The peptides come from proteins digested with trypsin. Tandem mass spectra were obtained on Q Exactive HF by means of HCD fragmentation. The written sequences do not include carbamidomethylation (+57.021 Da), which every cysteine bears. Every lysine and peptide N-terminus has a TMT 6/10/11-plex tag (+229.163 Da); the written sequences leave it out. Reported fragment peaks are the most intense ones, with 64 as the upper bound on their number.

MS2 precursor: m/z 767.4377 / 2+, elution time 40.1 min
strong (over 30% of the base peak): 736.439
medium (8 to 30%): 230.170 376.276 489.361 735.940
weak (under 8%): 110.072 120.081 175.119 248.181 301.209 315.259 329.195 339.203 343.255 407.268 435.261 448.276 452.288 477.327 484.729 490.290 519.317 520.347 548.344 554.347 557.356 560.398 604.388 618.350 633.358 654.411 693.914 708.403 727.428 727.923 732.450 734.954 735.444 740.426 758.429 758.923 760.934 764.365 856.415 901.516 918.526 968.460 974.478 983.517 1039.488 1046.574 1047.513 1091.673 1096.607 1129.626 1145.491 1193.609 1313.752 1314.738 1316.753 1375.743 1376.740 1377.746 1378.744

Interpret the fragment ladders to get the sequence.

The precursor ion (m/z 767.4377, charge 2+) has a neutral mass of 1532.861 Da.

y ions: C-terminus first, starting mass water plus a proton (19.018):
y1 376.276: +357.258 = K(+229.16)
y2 489.361: +113.085 = L/I
y3 560.398: +71.037 = A
y(n) 901.516: +341.118 = a gap, left open
Last y ion to MH+: 632.35 = a gap, left open

The b ladder begins at 1.007 (a proton) and is read from the N-terminus:
b1 301.209: +300.202 = A with the terminal +229.16
b2 448.276: +147.067 = F
b3 519.317: +71.041 = A
b4 633.358: +114.041 = N
b(n) 974.478: +341.120 = a gap, left open
Subtract the last b ion from the whole peptide (MH+, less water): 541.38 = a gap, left open

Sequence with mass gaps: AFAN[gap 341.120]ALK. L stands for leucine or isoleucine, which have the same mass.

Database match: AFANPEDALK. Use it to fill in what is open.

341.120: PED, 341.122 by calculation
Total: 1532.860 Da calculated, 1532.861 Da from the precursor.

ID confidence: 99%
Ions assigned: y2 = 489.361, whole tag = 230.170, y1 = 376.276, y6 = 901.516, b4 = 633.358, y3 = 560.398, precursor-NH3++ = 758.923, b1 = 301.209, b7 = 974.478, imm. F = 120.081, b3 = 519.317, b2 = 448.276, precursor-H2O++ = 758.429